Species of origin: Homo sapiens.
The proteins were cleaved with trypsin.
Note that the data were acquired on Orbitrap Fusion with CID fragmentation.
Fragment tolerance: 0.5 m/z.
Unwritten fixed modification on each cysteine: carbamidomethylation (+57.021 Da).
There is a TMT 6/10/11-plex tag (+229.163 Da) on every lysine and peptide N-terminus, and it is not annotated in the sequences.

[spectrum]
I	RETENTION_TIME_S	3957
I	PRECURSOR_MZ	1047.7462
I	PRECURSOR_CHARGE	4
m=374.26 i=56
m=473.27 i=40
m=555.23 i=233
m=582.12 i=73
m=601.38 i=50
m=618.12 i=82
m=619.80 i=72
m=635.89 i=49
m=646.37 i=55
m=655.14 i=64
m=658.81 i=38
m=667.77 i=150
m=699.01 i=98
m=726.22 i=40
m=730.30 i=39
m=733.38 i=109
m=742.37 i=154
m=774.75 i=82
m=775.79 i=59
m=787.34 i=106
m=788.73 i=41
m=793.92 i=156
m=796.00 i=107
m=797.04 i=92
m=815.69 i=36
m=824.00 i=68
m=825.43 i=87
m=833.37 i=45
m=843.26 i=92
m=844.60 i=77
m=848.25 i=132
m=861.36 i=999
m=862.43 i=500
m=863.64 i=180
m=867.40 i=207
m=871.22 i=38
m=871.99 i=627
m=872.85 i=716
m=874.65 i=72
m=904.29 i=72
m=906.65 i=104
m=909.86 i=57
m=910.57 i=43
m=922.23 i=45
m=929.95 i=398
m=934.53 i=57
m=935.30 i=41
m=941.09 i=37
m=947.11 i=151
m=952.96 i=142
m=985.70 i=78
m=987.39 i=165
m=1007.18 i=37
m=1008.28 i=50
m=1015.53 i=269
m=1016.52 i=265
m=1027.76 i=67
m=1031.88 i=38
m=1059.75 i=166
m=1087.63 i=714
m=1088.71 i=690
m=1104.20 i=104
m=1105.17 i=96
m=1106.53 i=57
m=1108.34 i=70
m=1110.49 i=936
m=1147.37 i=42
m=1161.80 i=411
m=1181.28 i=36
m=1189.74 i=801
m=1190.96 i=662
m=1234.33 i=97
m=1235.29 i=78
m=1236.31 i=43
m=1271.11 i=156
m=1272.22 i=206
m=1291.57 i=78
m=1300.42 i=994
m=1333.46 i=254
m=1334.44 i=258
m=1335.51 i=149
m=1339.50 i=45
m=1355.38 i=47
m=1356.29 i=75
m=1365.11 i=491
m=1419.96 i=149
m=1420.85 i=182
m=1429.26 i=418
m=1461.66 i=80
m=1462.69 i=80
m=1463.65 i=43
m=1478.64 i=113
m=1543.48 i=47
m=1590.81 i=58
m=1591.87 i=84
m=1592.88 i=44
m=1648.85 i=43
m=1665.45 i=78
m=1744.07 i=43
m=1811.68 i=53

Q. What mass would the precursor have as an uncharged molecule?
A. The m/z less the proton mass (1.00728), all multiplied by 4, is 4186.956 Da.

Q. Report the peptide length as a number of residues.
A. 36 residues in total.

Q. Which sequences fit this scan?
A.
* QGSGSSQPM[Oxidation]EVQEGYGFGSGDDPYSSAEPHVSGVKR, 98%

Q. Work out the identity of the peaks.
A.
- y8 2+, 555.23
- b5, 646.37
- b6, 733.38
- y20 3+, 774.75
- b13 2+, 796.00
- b7, 861.36
- b7 iso1, 862.43
- y14 2+, 871.99
- y6, 874.65
- y15 2+, 929.95
- y16 2+, 987.39
- y17 2+, 1015.53
- y19 2+, 1087.63
- y21 2+, 1189.74
- b10, 1234.33
- b10 iso1, 1235.29
- y22 2+, 1271.11
- b23 2+, 1272.22
- b11, 1333.46
- b11 iso1, 1334.44
- b12, 1461.66
- b12 iso1, 1462.69
- b13, 1590.81